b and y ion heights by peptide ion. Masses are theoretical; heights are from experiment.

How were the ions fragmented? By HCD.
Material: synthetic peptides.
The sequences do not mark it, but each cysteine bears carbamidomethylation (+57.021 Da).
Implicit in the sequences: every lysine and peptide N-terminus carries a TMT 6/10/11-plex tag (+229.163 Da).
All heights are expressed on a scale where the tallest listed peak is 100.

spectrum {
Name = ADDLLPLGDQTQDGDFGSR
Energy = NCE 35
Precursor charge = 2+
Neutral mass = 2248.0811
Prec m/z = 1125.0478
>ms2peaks
531.261(100) b3, 466.241(62) y4, 644.345(56) b4, 757.429(54) b5, 1492.666(53) y14, 638.289(44) y6, 1110.481(21) y10, 416.234(19) b2
175.119(16) y1, 1282.529(11) y12, 1718.834(11) y16, 1139.615(10) b9, 967.566(8) b7, 854.482(7) b6, 1605.750(7) y15, 1833.861(6) y17
301.207(5) b1, 319.172(5) y3, 1225.508(5) y11, 1611.806(5) b13, 753.316(4) y7, 1267.673(4) b10, 1395.614(4) y13
}

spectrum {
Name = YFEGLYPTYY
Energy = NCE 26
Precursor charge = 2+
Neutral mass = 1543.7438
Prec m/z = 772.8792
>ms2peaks
1002.513(100) b6, 839.450(45) b5, 543.245(27) y4, 345.145(14) y2, 1200.614(14) b8, 726.366(6) b4, 706.308(4) y5, 669.345(3) b3
182.081(2) y1, 393.234(1) b1, 446.192(1) y3, 540.302(1) b2
}

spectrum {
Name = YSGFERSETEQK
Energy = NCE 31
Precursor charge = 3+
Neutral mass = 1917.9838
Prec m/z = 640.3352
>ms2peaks
763.886(100) y11^2+, 504.334(82) y2, 553.804(76) y7^2+, 593.291(74) b8^2+, 708.336(74) b10^2+, 734.425(66) y4, 376.276(61) y1, 485.253(61) b6^2+
813.398(55) b5, 950.499(47) y6, 633.377(39) y3, 684.355(34) b4, 393.234(32) b1, 772.365(29) b11^2+, 720.370(24) y10^2+, 528.769(16) b7^2+
480.266(13) b2, 537.287(13) b3, 863.467(13) y5, 643.814(11) b9^2+, 367.716(8) y4^2+
}

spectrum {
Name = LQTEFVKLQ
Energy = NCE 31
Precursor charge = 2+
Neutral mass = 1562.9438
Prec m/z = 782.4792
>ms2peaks
709.445(100) b8^2+, 652.903(57) b7^2+, 343.254(43) b1, 617.418(18) y3, 1221.704(17) y8, 471.313(15) b2, 947.540(15) b6, 701.403(13) b4
1093.646(12) y7, 863.555(11) y5, 848.472(9) b5, 716.487(8) y4, 572.361(7) b3, 992.598(7) y6
}

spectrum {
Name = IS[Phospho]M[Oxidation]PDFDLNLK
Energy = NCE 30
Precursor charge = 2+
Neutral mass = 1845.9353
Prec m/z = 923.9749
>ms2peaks
376.276(100) y1, 716.487(99) y4, 1190.662(95) y8, 343.254(89) b1, 978.582(64) y6, 510.253(43) b2, 603.403(36) y3, 489.360(26) y2
1337.697(26) y9, 1131.463(25) b7, 657.288(19) b3, 831.514(19) y5, 869.368(15) b5, 1471.674(12) b10
}

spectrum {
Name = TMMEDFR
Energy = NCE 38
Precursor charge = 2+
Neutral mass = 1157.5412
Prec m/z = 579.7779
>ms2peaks
322.187(100) y2, 837.368(46) b5, 175.119(13) y1, 462.258(9) b2, 593.299(8) b3, 722.341(8) b4, 331.218(7) b1, 437.214(3) y3
697.297(2) y5, 828.338(2) y6
}